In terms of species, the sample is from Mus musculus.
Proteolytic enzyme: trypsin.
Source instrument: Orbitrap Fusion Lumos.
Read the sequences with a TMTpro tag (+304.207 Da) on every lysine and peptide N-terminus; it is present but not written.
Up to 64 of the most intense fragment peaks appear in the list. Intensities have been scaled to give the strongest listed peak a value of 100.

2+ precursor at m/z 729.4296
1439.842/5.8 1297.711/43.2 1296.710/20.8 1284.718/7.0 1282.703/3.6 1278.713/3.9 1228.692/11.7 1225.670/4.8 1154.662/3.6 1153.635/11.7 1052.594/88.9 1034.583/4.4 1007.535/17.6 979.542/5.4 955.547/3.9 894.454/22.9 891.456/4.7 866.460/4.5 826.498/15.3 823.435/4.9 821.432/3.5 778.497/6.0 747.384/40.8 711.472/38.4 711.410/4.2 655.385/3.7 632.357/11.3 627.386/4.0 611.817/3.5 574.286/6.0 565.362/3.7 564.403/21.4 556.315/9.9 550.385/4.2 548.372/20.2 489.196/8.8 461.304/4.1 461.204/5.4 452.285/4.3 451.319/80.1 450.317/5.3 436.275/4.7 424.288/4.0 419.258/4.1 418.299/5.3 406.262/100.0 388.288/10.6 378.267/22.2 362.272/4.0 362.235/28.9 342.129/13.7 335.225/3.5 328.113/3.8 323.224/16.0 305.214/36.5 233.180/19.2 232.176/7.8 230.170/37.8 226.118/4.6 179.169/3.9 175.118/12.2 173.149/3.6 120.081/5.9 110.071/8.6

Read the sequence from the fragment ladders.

The precursor has m/z 729.4296 and charge 2+, which gives a neutral mass of 1456.845 Da.

Series: y; read from: C-terminus; start: water plus a proton (19.018):
y1 451.319: +432.301 = K(+304.21)
y2 564.403: +113.084 = L/I
y3 711.472: +147.069 = F
y4 826.498: +115.026 = D
y5 955.547: +129.049 = E
y6 1052.594: +97.047 = P
Taking the last y ion from MH+ leaves 405.26 = T with the terminal +304.21

b-ion ladder, read starting at the N-terminus, from a single proton (1.007):
b1 406.262: +405.255 = T with the terminal +304.21
b3 632.357: +226.095 = possibly E + P
b4 747.384: +115.027 = D
b5 894.454: +147.070 = F
b6 1007.535: +113.081 = L/I
Last b ion to whole peptide (MH+, less water): 432.31 = K(+304.21)

The spectrum is assigned to TPEDFLK, calculated mass 1456.842 Da. These steps cannot tell L from I.

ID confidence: 0.99
Peak assignments: 120.08 [immonium F] | 305.21 [tag ion] | 342.13 [internal PED] | 378.27 [a1] | 406.26 [b1] | 451.32 [y1] | 489.20 [internal PEDF] | 564.40 [y2] | 632.36 [b3] | 711.47 [y3] | 747.38 [b4] | 826.50 [y4] | 866.46 [a5] | 894.45 [b5] | 955.55 [y5] | 979.54 [a6] | 1007.54 [b6] | 1034.58 [y6-18] | 1052.59 [y6]